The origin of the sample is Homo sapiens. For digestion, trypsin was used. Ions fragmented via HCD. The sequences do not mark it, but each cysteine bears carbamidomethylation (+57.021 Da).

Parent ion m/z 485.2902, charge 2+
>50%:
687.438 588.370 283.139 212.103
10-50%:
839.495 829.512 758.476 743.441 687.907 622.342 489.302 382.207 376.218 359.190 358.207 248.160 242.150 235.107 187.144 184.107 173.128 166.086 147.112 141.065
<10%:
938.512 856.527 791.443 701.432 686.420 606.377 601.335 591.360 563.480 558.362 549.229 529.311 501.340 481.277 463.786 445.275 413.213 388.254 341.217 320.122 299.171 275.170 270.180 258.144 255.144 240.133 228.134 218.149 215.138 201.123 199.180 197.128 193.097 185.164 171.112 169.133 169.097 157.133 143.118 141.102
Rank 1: [+43.0058]-PAAVVLQTK, secure, 99%
PTMs: carbamylation on the N-terminus
Theoretical neutral mass: 968.5655 Da
Mass error: +0.4 ppm
Backbone bonds with an ion: 8 of 8
Taxon: Homo sapiens
Precursor neutral mass: 968.566 Da
Peaks accounted for: 147.112 = y1+; 248.160 = y2+; 376.218 = y3+; 489.302 = y4+; 588.370 = y5+; 687.438 = y6+; 758.476 = y7+; 829.512 = y8+; 141.065 = b1+; 212.103 = b2+; 283.139 = b3+; 382.207 = b4+; 481.277 = b5+; 358.207 = y3-H2O+; 359.190 = y3-NH3+; 184.107 = a2+; 255.144 = a3+; 143.118 = AV-CO internal; 171.112 = AV internal; 242.150 = LQ internal; 270.180 = AVV internal; 341.217 = VLQ internal